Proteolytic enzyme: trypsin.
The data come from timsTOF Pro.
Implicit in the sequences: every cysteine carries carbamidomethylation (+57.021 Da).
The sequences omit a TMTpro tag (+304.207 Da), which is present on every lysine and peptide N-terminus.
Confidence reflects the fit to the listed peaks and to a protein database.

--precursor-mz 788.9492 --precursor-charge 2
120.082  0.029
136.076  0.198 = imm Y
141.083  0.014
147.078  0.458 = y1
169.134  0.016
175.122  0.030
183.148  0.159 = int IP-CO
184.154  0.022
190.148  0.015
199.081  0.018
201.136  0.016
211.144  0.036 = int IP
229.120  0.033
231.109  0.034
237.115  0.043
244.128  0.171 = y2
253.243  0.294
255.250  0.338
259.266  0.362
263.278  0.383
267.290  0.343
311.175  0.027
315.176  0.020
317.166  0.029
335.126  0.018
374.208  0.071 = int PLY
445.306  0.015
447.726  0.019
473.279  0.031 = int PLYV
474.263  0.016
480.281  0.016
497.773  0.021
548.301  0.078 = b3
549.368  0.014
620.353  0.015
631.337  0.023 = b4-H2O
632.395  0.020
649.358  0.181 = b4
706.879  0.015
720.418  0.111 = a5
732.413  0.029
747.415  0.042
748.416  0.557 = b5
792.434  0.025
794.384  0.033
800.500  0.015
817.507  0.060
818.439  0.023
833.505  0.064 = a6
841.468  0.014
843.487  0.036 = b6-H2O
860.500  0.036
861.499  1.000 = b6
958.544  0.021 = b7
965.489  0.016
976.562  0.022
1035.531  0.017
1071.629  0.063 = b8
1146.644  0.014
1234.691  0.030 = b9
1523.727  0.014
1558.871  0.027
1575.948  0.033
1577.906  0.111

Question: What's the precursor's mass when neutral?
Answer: Applying (m/z − 1.00728) × 2 yields 1575.884 Da.

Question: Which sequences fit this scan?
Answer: {"AGDTVIPLYVPQ": "99%"}

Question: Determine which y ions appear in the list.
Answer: y1 and y2.

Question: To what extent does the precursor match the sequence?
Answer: That is an error of +0.3 ppm, since the calculated m/z is 788.9489.

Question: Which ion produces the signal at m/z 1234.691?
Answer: The signal at m/z 1234.691 is annotated b9: the first 9 residues (AGDTVIPLY), charge 1+.